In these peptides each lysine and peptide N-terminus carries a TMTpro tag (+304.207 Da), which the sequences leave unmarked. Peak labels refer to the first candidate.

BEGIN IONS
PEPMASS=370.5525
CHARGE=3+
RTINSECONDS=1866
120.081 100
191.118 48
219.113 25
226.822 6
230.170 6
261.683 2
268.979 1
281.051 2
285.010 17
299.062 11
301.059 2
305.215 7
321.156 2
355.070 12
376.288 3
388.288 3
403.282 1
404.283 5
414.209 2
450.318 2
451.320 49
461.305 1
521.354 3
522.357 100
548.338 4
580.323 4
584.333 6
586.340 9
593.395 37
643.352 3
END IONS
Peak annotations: none
Candidate: no confident match
Neutral mass: 1108.636 Da

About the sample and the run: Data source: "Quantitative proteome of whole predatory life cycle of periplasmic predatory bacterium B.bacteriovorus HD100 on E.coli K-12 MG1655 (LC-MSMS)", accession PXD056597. The sample under study is from Bdellovibrio bacteriovorus HD100. Sample details: strain: HD100 and K-12 MG1655; material: cell pellet; genotype: wild type; medium: Ca/HEPES buffer. Proteolysis: trypsin. Source instrument: Orbitrap Fusion Lumos.